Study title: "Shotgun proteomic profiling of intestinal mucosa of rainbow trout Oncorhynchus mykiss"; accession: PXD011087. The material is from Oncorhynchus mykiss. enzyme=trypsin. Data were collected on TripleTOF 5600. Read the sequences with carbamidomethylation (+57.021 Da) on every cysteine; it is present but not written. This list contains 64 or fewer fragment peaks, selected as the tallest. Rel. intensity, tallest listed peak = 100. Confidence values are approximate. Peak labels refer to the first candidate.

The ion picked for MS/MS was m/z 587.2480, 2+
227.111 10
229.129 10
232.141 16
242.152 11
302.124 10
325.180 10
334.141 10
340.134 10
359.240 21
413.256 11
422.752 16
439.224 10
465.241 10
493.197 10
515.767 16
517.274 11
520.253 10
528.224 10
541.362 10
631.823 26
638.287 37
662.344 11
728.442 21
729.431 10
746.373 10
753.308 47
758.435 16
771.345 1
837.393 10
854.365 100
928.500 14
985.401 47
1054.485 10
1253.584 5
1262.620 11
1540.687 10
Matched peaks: 854.37: y7+, 753.31: y6+, 985.40: y8+, 638.29: y5+, 232.14: y2+, 493.20: y8++
Ranking:
  TSMTDENYGR (confidence 99%)
Modified residues: none; Theoretical neutral mass: 1172.4768 Da; Share of listed intensity explained: 42%; Bond coverage: 5 of 9; Precursor neutral mass: 1172.481 Da